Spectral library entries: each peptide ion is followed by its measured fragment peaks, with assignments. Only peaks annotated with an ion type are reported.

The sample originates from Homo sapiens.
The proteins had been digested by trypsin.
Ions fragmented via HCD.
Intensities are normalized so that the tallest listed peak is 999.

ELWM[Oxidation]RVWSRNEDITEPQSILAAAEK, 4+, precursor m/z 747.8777
129.102; 44 "y1-H2O"
147.112; 34 "y1"
173.128; 28 "int. SI-CO"
185.128; 25 "int. LA"
201.123; 35 "int. SI"
215.138; 41 "a2"
226.118; 199 "int. PQ"
243.132; 32 "b2"
295.138; 36 "int. PQS-H2O"
313.150; 32 "int. PQS"
347.191; 30 "y3"
418.228; 56 "y4"
489.266; 154 "y5"
505.287; 119 "y10-H2O++"
505.779; 127 "y10-NH3++"
514.292; 435 "y10++"
602.352; 302 "y6"
715.431; 120 "y7"
800.864; 44 "b12-H2O++"
802.462; 306 "y8"
809.869; 138 "b12++"
907.918; 178 "b14-H2O++"
916.934; 139 "b14++"
930.512; 42 "y9"
972.958; 90 "b15-NH3++"
981.457; 999 "b15++"
1027.566; 114 "y10"
1094.017; 112 "b17++"
1128.523; 44 "b18-H2O++"
1129.022; 98 "b18-NH3++"
Match confidence: confident

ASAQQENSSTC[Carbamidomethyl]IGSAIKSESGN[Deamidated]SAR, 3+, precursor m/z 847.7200
101.071; 494 "immonium Q"
102.055; 254 "immonium E"
131.081; 262 "a2"
159.077; 470 "b2"
175.119; 473 "y1"
212.103; 651 "b3-H2O"
333.188; 491 "y3"
592.269; 418 "y6"
689.352; 200 "y14++"
721.309; 232 "y7"
769.367; 242 "y15++"
808.342; 999 "y8"
819.884; 310 "y16++"
863.398; 290 "y17++"
906.923; 285 "y18++"
936.437; 684 "y9"
963.948; 406 "y19++"
1028.459; 273 "y20++"
1049.510; 350 "y10"
1083.972; 340 "y21-NH3++"
1264.609; 873 "y13"
Match confidence: confident

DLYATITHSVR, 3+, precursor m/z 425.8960
110.072; 38 "immonium H"
136.076; 512 "immonium Y"
145.098; 20 "int. AT-CO"
173.093; 32 "int. AT"
175.120; 72 "y1"
187.145; 109 "int. TI-CO"
201.124; 999 "a2"
207.114; 174 "int. YA-CO"
215.140; 34 "int. TI"
229.119; 109 "b2"
235.109; 102 "int. YA"
239.115; 12 "int. TH"
274.188; 15 "y2"
300.167; 18 "y5++"
318.146; 28 "int. YAT-H2O"
336.156; 57 "int. YAT"
356.710; 16 "y6++"
361.221; 88 "y3"
392.183; 13 "b3"
398.229; 13 "y7-H2O++"
407.234; 33 "y7++"
433.748; 16 "y8-H2O++"
442.753; 43 "y8++"
498.280; 154 "y4"
524.285; 35 "y9++"
581.318; 13 "y5-H2O"
582.302; 13 "y5-NH3"
599.329; 441 "y5"
712.413; 159 "y6"
795.452; 11 "y7-H2O"
813.461; 211 "y7"
884.499; 51 "y8"
Match confidence: confident